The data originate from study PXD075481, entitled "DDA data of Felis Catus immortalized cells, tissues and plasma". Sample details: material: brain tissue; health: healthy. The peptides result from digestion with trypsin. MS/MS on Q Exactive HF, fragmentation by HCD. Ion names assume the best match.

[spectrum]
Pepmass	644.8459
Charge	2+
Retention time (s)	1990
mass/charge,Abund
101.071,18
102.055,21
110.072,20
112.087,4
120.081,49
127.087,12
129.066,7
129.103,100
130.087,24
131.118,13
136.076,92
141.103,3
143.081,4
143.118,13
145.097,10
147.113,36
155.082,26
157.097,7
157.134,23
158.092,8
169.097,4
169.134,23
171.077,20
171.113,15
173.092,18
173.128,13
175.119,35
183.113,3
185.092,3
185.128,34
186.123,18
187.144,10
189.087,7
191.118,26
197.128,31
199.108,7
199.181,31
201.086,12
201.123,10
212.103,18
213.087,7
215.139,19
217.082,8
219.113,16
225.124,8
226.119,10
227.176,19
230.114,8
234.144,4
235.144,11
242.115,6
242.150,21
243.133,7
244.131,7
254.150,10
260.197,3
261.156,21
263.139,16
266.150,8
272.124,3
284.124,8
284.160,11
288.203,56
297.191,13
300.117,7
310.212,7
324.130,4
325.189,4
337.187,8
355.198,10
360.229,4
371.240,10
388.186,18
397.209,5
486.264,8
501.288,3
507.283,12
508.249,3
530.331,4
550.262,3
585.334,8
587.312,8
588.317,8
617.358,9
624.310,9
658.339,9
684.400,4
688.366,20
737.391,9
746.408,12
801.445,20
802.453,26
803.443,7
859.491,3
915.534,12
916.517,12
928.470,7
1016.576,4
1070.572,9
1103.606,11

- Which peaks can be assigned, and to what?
  147.113 is y1 +K | 261.156 is y2 +N | 360.229 is y3 +V | 530.331 is y5 +GL | 617.358 is y6 +S | 746.408 is y7 +E | 859.491 is y8 +L | 916.517 is y9 +G | 507.283 is y10 2+ +P | 1070.572 is y11 +G | 219.113 is b2 +AF | 129.103 is y1-H2O | 130.087 is y1-NH3 | 244.131 is y2-NH3 | 191.118 is a2 | 102.055 is E immonium | 120.081 is F immonium

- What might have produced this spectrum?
  1) AFGPGLESGLVNK, 99%

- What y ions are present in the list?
  y1, y2, y3, y5, y6, y7, y8, y9, y10 and y11.

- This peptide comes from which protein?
  Calponin-homology (CH) domain-containing protein (FLNC, A0ABI7X0H7), residues 1377 to 1389.

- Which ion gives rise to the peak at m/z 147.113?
  The ion at m/z 147.113 is y1, corresponding to the last residue (K), charge 1+.